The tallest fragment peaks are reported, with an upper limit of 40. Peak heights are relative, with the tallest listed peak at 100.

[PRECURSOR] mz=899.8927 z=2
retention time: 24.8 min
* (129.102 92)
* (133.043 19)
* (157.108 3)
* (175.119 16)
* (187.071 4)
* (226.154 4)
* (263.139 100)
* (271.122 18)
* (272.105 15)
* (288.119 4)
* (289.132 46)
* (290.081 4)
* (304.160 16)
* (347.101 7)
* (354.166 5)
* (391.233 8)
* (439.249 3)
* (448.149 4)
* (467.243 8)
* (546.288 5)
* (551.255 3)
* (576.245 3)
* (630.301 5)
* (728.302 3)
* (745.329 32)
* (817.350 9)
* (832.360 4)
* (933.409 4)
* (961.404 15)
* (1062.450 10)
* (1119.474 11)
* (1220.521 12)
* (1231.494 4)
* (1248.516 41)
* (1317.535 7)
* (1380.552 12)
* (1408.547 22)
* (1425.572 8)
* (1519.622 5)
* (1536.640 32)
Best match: RFYYDSETGEC(cam)KPF (confidence 99%)
Formula: C81H111N19O26S
Theoretical neutral mass: 1797.7668 Da
Matched intensity: 69%
Bond coverage: 11 of 13
Measured neutral mass: 1797.771 Da
Termini: one end was not made by the enzyme
Residues the ladder does not order: R1-Y3
What each peak is:
133.043  immonium C(cam)
187.071  internal GE
226.154  internal KP
263.139  y2
288.119  internal ETG
289.132  internal C(cam)K
290.081  internal EC(cam)
347.101  internal GEC(cam)
391.233  y3
439.249  a3
448.149  internal TGEC(cam)
467.243  b3
630.301  b4
728.302  b5-NH3
745.329  b5
817.350  b13²⁺
832.360  b6
933.409  a7
961.404  b7
1062.450  b8
1119.474  b9
1220.521  a10
1231.494  b10-NH3
1248.516  b10
1380.552  a11
1408.547  b11
1519.622  b12-NH3
1536.640  b12

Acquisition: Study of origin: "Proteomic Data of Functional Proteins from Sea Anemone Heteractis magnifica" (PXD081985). Experimental condition: organism: Heteractis magnifica; material: tentacle tissue. Proteolytic enzyme: trypsin. The spectra come from Q Exactive, and fragmentation was by HCD.